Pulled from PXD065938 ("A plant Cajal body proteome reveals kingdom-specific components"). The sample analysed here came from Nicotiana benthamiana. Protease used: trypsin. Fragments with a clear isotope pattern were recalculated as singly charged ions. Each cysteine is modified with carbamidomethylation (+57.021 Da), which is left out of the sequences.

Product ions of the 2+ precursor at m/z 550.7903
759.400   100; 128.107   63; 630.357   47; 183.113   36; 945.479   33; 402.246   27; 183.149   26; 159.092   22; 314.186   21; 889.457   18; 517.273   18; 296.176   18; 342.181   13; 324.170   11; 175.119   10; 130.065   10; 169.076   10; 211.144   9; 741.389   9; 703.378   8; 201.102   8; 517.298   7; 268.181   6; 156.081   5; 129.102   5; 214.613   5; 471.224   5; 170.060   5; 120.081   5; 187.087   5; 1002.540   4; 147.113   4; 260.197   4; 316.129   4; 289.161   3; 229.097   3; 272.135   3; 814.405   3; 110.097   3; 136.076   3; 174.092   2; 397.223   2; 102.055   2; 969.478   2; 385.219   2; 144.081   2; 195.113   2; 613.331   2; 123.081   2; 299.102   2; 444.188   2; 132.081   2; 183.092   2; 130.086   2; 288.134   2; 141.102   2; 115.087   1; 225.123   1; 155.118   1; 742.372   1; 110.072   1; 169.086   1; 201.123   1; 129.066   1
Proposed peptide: [Acetyl]-LWELDLNR
Confidence in the match: 0.85
Alternatives: none close
Mods: acetylation on the N-terminus
Mass error: -0.1 ppm
Backbone bonds with an ion: 7 of 7
Stretches of unproven order: none
Fragment matches: 175.119 [y(1)]; 289.161 [y(2)]; 402.246 [y(3)]; 517.273 [y(4)]; 630.357 [y(5)]; 759.400 [y(6)]; 945.479 [y(7)]; 342.181 [b(2)]; 471.224 [b(3)]; 272.135 [y(2)-NH3]; 385.219 [y(3)-NH3]; 613.331 [y(5)-NH3]; 741.389 [y(6)-H2O]; 742.372 [y(6)-NH3]; 324.170 [b(2)-H2O]; 128.107 [a(1)]; 314.186 [a(2)]; 288.134 [WE-CO internal]; 316.129 [WE internal]; 102.055 [imm(E)]; 159.092 [imm(W)]